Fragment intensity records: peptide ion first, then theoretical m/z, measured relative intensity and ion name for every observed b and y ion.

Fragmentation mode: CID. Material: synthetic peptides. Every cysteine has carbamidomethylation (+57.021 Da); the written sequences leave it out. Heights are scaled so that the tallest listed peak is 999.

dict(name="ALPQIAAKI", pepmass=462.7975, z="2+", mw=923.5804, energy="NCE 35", mz_values=[185.128, 260.197, 331.234, 370.737, 397.250, 402.271, 410.240, 515.355, 523.324, 594.361, 665.398, 740.466, 793.493], intensity_values=[70, 40, 20, 999, 340, 20, 10, 10, 40, 40, 90, 210, 160], assignment=["b2", "y2", "y3", "y7^2", "b8^2", "y4", "b4", "y5", "b5", "b6", "b7", "y7", "b8"])

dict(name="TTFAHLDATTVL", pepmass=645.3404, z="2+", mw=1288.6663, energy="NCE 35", mz_values=[231.170, 332.218, 433.266, 530.259, 544.293, 558.267, 579.793, 619.330, 732.414, 786.378, 857.415, 940.510, 958.463, 1059.510, 1158.579], intensity_values=[111, 166, 111, 943, 111, 55, 999, 55, 55, 111, 278, 111, 500, 611, 111], assignment=["y2", "y3", "y4", "b10^2", "y10^2", "b5", "b11^2", "y6", "y7", "b7", "b8", "y9", "b9", "b10", "b11"])

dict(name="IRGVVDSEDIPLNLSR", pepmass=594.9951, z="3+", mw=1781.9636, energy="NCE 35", mz_values=[245.143, 262.151, 350.211, 375.235, 406.753, 426.282, 428.730, 464.267, 486.243, 489.278, 525.351, 528.788, 542.785, 572.304, 602.362, 640.378, 647.854, 699.415, 704.875, 727.410, 728.886, 757.396, 761.417, 804.933, 812.499, 856.452, 927.526, 971.479, 1084.563], intensity_values=[30, 40, 529, 30, 60, 10, 40, 40, 190, 120, 30, 509, 659, 50, 60, 40, 50, 999, 60, 150, 30, 10, 120, 50, 40, 30, 40, 180, 210], assignment=["y4^2", "y2", "y6^2", "y3", "y7^2", "b4", "b8^2", "y8^2", "b9^2", "y4", "b5", "y9^2", "b10^2", "y10^2", "y5", "b6", "b12^2", "y6", "b13^2", "b7", "y13^2", "y14^2", "b14^2", "b15^2", "y7", "b8", "y8", "b9", "b10"])

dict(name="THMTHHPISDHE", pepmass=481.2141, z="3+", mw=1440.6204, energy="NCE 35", mz_values=[148.060, 239.114, 244.093, 285.119, 300.635, 304.634, 349.161, 370.154, 373.164, 400.146, 417.691, 421.690, 471.202, 486.220, 487.178, 521.748, 536.744, 579.261, 600.262, 602.264, 608.261, 647.791, 670.794, 697.315, 745.320, 834.374, 1157.516], intensity_values=[37, 432, 25, 173, 25, 37, 814, 173, 728, 99, 296, 62, 210, 62, 197, 99, 222, 432, 136, 839, 518, 284, 49, 999, 321, 74, 25], assignment=["y1", "b2", "y4^2", "y2", "y5^2", "b5^2", "y6^2", "b3", "b6^2", "y3", "y7^2", "b7^2", "b4", "y8^2", "y4", "b9^2", "y9^2", "b10^2", "y5", "y10^2", "b5", "b11^2", "y11^2", "y6", "b6", "y7", "b10"])

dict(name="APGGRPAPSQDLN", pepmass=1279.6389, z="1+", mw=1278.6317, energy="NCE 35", mz_values=[439.241, 673.315, 841.405, 919.474, 997.506, 1034.501, 1054.528, 1111.549, 1147.585, 1208.602], intensity_values=[30, 20, 30, 30, 20, 879, 60, 999, 130, 20], assignment=["b5", "y6", "y8", "b10", "y9", "b11", "y10", "y11", "b12", "y12"])

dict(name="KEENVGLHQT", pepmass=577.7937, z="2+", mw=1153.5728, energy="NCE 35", mz_values=[258.145, 387.187, 454.235, 498.267, 501.230, 513.746, 555.289, 600.299, 654.357, 657.320, 768.400, 897.442, 1026.485], intensity_values=[81, 108, 135, 297, 81, 891, 999, 459, 189, 135, 162, 189, 378], assignment=["b2", "b3", "b8^2", "y4", "b4", "y9^2", "y5", "b5", "y6", "b6", "y7", "y8", "y9"])

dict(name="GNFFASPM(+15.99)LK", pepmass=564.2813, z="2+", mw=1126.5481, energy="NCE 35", mz_values=[172.072, 260.197, 319.140, 407.232, 466.208, 478.749, 504.285, 535.771, 537.246, 591.317, 624.278, 662.354, 721.330, 809.423, 868.366, 956.491, 981.450], intensity_values=[45, 30, 358, 298, 283, 492, 418, 328, 403, 760, 164, 999, 209, 656, 89, 119, 119], assignment=["b2", "y2", "b3", "y3", "b4", "y8^2", "y4", "y9^2", "b5", "y5", "b6", "y6", "b7", "y7", "b8", "y8", "b9"])